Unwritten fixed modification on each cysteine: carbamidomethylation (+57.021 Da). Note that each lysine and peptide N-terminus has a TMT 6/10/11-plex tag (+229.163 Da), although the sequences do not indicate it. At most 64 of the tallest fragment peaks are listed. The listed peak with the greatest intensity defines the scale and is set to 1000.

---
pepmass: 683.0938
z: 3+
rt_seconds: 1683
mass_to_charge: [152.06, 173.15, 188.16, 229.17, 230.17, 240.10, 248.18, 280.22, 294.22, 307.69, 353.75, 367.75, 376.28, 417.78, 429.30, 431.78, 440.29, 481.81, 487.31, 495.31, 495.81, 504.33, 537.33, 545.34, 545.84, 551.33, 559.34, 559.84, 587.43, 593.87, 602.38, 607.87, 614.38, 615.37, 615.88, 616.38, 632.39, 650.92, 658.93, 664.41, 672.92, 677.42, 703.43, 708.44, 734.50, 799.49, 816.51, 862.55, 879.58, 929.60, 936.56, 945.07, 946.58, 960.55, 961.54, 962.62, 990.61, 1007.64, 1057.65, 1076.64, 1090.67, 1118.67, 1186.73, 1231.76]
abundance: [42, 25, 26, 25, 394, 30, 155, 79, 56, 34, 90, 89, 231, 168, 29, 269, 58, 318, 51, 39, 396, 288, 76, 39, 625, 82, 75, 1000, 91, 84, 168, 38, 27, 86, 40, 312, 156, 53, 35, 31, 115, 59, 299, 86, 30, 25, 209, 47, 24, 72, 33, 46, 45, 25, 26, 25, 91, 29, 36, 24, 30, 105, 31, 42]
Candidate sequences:
* KFQQQILAQQK, probability 0.99
Modifications: only the fixed ones
Mass error: +1.8 ppm
Intensity explained: 61%
Backbone bonds with an ion: 9 of 10
Species: Rattus norvegicus
Neutral mass: 2046.260 Da
Order taken from the database: none
Peak assignments:
230.17  intact tag
294.22  b1^2
367.75  b2^2
376.28  y1
431.78  b3^2
487.31  y2-17
495.81  b4^2
551.33  b5-17^2
559.84  b5^2
587.43  b1
607.87  b6-17^2
614.38  y3-18
615.37  y3-17
616.38  b6^2
632.39  y3
664.41  b7-17^2
672.92  b7^2
677.42  precursor-17^3
703.43  y4
708.44  b8^2
734.50  b2
799.49  y5-17
816.51  y5
862.55  b3
929.60  y6
962.62  a4
990.61  b4
1057.65  y7
1090.67  a5
1118.67  b5
1231.76  b6

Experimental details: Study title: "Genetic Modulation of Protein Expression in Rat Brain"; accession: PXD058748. Sample source (organism): Rattus norvegicus. Experimental condition: material: whole brain. Peptides were produced with trypsin as the protease. Acquisition: HCD on Orbitrap Fusion.